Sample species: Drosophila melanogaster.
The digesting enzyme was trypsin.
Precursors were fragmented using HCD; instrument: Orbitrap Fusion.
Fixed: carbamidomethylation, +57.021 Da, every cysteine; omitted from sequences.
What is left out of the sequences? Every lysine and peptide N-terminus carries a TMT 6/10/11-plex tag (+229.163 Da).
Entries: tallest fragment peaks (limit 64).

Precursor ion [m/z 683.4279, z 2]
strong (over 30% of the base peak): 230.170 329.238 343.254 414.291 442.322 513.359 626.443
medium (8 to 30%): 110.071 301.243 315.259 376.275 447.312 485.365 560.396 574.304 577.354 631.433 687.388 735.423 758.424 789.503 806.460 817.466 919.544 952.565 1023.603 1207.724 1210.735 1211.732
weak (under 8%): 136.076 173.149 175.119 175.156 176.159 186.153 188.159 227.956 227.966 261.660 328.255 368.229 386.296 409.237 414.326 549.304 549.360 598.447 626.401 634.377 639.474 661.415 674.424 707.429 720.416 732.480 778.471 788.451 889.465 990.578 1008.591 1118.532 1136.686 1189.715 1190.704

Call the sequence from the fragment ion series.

From precursor m/z 683.4279 and charge 2+, the neutral mass comes to 1364.841 Da.

Series: y; read from: C-terminus; start: water plus a proton (19.018):
y1 376.275: +357.257 = K(+229.16)
y2 447.312: +71.037 = A
y3 560.396: +113.084 = L/I
y4 631.433: +71.037 = A
y5 732.480: +101.047 = T
y6 789.503: +57.023 = G
y7 952.565: +163.062 = Y
y8 1023.603: +71.038 = A
MH+ - last y ion: 342.25 = L/I with the terminal +229.16

The b series goes from the N-terminus, and its starting value is a proton (1.007):
b1 343.254: +342.247 = L/I with the terminal +229.16
b2 414.291: +71.037 = A
b3 577.354: +163.063 = Y
b4 634.377: +57.023 = G
b5 735.423: +101.046 = T
b6 806.460: +71.037 = A
b7 919.544: +113.084 = L/I
b8 990.578: +71.034 = A
Last b ion to whole peptide (MH+, less water): 357.26 = K(+229.16)

Record: peptide LAYGTALAK, matched; mass 1364.843 Da, calculated. The masses do not tell L from I, so that choice is not read from the ladders.

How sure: very strong
Assigned peaks: 136.08 = imm(Y); 230.17 = tag ion; 315.26 = a1; 343.25 = b1; 376.28 = y1; 386.30 = a2; 414.29 = b2; 447.31 = y2; 549.36 = a3; 560.40 = y3; 577.35 = b3; 631.43 = y4; 634.38 = b4; 674.42 = precursor-18^2; 707.43 = a5; 732.48 = y5; 735.42 = b5; 788.45 = b6-18; 789.50 = y6; 806.46 = b6; 919.54 = b7; 952.57 = y7; 990.58 = b8; 1023.60 = y8